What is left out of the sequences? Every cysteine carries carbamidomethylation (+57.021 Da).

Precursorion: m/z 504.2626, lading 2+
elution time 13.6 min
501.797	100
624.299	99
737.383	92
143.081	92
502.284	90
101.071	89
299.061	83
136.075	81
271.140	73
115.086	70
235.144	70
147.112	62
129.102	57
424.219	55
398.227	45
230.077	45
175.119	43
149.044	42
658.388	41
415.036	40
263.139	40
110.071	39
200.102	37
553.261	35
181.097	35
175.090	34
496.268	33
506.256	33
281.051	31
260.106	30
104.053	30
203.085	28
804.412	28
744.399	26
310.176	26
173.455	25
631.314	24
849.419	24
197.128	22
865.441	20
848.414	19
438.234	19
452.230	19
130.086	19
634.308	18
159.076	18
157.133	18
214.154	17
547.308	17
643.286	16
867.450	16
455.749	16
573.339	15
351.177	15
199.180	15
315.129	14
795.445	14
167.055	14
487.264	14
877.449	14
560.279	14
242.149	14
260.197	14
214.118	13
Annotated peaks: 147.11 (y1+); 310.18 (y2+); 438.23 (y3+); 553.26 (y4+); 624.30 (y5+); 737.38 (y6+); 865.44 (y7+); 143.08 (b2+); 271.14 (b3+); 129.10 (y1-H2O+); 130.09 (y1-NH3+); 848.41 (y7-NH3+); 424.22 (y7-H2O++); 115.09 (a2+); 315.13 (internal ADQ); 101.07 (Imm-Q); 136.08 (Imm-Y)
First choice: AAQLADQYK
P(correct): 99%
Monoisotopic mass: 1006.5084 Da | Mass error: +2.3 ppm | Intensity explained: 39% | Bond coverage: 7 of 8 | Residues the ladder does not order: none

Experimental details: Enzymatic digestion was performed using trypsin. The measurements used Orbitrap Fusion as the mass spectrometer and HCD for fragmentation.